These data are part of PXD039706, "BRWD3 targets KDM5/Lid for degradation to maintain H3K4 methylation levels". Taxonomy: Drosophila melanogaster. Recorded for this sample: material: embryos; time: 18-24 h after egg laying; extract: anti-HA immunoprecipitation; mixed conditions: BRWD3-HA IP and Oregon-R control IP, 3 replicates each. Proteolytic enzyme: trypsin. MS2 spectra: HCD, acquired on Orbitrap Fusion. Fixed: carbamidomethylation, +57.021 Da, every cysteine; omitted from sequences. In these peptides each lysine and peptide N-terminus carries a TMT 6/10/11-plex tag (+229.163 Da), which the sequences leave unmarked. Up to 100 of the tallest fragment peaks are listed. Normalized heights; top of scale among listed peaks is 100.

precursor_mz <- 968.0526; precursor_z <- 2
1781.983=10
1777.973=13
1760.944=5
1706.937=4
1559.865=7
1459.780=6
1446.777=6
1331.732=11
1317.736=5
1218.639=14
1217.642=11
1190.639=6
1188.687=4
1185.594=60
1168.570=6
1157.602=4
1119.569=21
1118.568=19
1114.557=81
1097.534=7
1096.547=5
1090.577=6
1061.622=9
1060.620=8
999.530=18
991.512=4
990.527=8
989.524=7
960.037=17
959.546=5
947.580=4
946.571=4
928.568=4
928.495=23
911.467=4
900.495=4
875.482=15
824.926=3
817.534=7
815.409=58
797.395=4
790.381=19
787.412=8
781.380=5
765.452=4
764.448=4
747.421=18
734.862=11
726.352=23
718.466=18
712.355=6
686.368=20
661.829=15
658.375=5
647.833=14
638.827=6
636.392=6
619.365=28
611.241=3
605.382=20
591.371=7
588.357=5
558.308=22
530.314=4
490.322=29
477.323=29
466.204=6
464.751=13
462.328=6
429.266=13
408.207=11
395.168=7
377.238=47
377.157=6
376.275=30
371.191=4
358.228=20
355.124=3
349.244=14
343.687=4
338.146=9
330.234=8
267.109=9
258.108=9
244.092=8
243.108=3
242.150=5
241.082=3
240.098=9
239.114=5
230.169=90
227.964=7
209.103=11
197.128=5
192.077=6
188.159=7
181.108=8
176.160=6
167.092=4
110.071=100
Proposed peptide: FLEQQNQVLETK [low] or FLEQQNQVLQTK isolated at M+1 [very low]
Interpreted peaks for the leading candidate: 230.17 whole tag; 349.24 a1; 376.28 y1; 377.24 b1; 462.33 a2; 477.32 y2; 490.32 b2; 588.36 y3-H2O; 591.37 a3; 619.37 b3; 747.42 b4; 875.48 b5; 928.57 y6-H2O; 946.57 y6; 947.58 y6 M+1; 959.55 p-NH3²⁺; 989.52 b6; 990.53 b6 M+1; 1060.62 y7; 1061.62 y7 M+1; 1188.69 y8